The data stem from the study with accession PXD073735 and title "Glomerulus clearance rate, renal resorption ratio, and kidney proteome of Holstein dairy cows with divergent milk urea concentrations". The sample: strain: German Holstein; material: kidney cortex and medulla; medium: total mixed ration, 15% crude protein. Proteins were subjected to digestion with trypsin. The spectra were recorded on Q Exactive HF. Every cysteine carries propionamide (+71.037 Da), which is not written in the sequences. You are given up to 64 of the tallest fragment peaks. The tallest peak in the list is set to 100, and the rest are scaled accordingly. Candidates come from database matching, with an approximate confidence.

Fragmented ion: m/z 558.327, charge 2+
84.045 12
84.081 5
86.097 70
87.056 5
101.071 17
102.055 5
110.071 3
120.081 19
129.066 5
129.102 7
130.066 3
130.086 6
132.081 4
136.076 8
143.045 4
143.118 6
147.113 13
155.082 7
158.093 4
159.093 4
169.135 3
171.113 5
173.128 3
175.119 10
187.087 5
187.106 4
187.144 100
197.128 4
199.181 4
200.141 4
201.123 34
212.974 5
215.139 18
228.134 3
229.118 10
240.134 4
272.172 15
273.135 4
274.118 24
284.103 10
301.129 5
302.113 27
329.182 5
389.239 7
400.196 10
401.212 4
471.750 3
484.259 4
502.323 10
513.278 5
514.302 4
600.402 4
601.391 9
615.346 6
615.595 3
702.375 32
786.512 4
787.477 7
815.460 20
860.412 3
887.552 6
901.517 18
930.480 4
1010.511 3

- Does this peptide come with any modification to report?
  No.

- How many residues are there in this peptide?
  The peptide is 9 residues long.

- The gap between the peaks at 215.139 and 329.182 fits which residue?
  With a residue mass of 114.043, asparagine (N) matches the gap of 114.043.

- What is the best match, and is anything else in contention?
  TINWVLLEK
Confidence: high

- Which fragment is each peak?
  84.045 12 imm E-H2O
84.081 5 imm K-NH3
86.097 70 imm L/I
87.056 5 imm N
101.071 17 unassigned
102.055 5 imm E
110.071 3 unassigned
120.081 19 unassigned
129.066 5 unassigned
129.102 7 y(1)-H2O
130.066 3 unassigned
130.086 6 y(1)-NH3
132.081 4 unassigned
136.076 8 unassigned
143.045 4 unassigned
143.118 6 unassigned
147.113 13 y(1)
155.082 7 unassigned
158.093 4 unassigned
159.093 4 imm W
169.135 3 unassigned
171.113 5 unassigned
173.128 3 unassigned
175.119 10 unassigned
187.087 5 unassigned
187.106 4 unassigned
187.144 100 a(2)
197.128 4 b(2)-H2O
199.181 4 unassigned
200.141 4 unassigned
201.123 34 unassigned
212.974 5 unassigned
215.139 18 b(2)
228.134 3 unassigned
229.118 10 unassigned
240.134 4 unassigned
272.172 15 unassigned
273.135 4 unassigned
274.118 24 unassigned
284.103 10 unassigned
301.129 5 unassigned
302.113 27 unassigned
329.182 5 b(3)
389.239 7 y(3)
400.196 10 internal NWV
401.212 4 unassigned
471.750 3 unassigned
484.259 4 unassigned
502.323 10 y(4)
513.278 5 internal INWV
514.302 4 unassigned
600.402 4 unassigned
601.391 9 y(5)
615.346 6 unassigned
615.595 3 unassigned
702.375 32 unassigned
786.512 4 unassigned
787.477 7 y(6)
815.460 20 unassigned
860.412 3 unassigned
887.552 6 unassigned
901.517 18 y(7)
930.480 4 unassigned
1010.511 3 unassigned
Probably co-isolated: DWLSTLEPR/2 at m/z 558.79, with 175.119 (y(1)), 272.172 (y(2)), 302.113 (b(2)), 401.212 (y(3)), 514.302 (y(4)), 615.346 (y(5)), 702.375 (y(6)), 815.460 (y(7))